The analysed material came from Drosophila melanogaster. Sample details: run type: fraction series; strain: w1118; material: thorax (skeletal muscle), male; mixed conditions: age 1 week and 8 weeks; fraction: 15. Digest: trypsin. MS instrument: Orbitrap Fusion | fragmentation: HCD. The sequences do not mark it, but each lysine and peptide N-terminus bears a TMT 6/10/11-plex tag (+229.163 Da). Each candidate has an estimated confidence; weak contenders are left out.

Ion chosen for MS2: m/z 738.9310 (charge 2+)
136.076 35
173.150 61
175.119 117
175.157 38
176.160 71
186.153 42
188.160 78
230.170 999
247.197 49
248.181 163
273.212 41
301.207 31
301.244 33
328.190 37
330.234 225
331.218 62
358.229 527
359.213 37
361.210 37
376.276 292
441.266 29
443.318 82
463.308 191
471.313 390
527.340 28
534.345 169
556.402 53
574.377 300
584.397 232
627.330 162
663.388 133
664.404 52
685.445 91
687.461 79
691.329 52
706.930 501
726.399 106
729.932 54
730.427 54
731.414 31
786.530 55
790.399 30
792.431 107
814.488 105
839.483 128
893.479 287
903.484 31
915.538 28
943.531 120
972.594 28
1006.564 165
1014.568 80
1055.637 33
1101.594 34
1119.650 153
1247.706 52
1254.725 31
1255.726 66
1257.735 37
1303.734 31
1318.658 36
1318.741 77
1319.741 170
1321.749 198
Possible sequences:
* QM(+15.99)ADVLPTK 0.99
Molecular formula: C59[13C]8H115N13[15N]2O19S
Theoretical neutral mass: 1475.8423 Da
Precursor mass error: +3.5 ppm
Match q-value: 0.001
Protein: Sulfide:quinone oxidoreductase, mitochondrial (Sqor, Q9VZF6)
Organism: Drosophila melanogaster
Precursor neutral mass: 1475.847 Da
Residues the ladder does not order: A3-D4, P7-T8
Peak labels: [(376.276, "y_1"), (574.377, "y_3"), (687.461, "y_4"), (786.530, "y_5"), (972.594, "y_7"), (358.229, "b_1"), (691.329, "b_4"), (790.399, "b_5"), (903.484, "b_6"), (1055.637, "y_8-CH4SO"), (441.266, "b_2-CH4SO"), (627.330, "b_4-CH4SO"), (726.399, "b_5-CH4SO"), (839.483, "b_6-CH4SO"), (330.234, "a_1"), (706.930, "prec-CH4SO 2+"), (328.190, "int(DVL)"), (230.170, "cleaved tag")]